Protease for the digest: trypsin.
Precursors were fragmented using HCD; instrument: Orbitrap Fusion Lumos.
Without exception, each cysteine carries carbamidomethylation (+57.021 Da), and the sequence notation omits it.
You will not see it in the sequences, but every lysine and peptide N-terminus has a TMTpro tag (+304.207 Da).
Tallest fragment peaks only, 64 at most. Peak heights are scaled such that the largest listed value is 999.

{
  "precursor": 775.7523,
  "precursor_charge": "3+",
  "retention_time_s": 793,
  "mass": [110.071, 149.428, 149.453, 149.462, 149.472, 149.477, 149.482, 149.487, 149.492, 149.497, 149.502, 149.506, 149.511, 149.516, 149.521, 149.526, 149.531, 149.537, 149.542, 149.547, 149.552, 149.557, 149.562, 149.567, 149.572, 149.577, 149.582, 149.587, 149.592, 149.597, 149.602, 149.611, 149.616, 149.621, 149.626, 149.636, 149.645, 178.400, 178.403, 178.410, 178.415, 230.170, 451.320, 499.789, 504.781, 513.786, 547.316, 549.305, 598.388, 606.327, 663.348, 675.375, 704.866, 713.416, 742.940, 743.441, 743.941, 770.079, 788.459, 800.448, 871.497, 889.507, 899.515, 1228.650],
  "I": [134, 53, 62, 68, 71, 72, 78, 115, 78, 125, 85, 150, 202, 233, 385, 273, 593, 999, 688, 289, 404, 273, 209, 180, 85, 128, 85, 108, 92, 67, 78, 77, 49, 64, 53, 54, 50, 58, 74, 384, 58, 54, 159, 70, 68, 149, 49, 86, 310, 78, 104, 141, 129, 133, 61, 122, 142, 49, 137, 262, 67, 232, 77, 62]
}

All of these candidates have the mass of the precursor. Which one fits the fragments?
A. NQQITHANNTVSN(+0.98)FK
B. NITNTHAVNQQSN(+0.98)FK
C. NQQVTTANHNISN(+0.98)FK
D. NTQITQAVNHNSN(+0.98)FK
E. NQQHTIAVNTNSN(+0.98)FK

Chosen: A (NQQITHANNTVSN(+0.98)FK). Number of matched b and y ions: 14 for A, 4 for B, 6 for C, 4 for D and 9 for E.

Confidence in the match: 99%
What each peak is:
mz,ion
451.320,y1
598.388,y2
713.416,y3
800.448,y4
899.515,y5
1228.650,y8
547.316,b2
675.375,b3
788.459,b4
889.507,b5
513.786,b6(2+)
549.305,b7(2+)
606.327,b8(2+)
663.348,b9(2+)
871.497,b5-H2O
504.781,b6-H2O(2+)
704.866,b10-H2O(2+)
770.079,p-NH3(3+)
110.071,imm H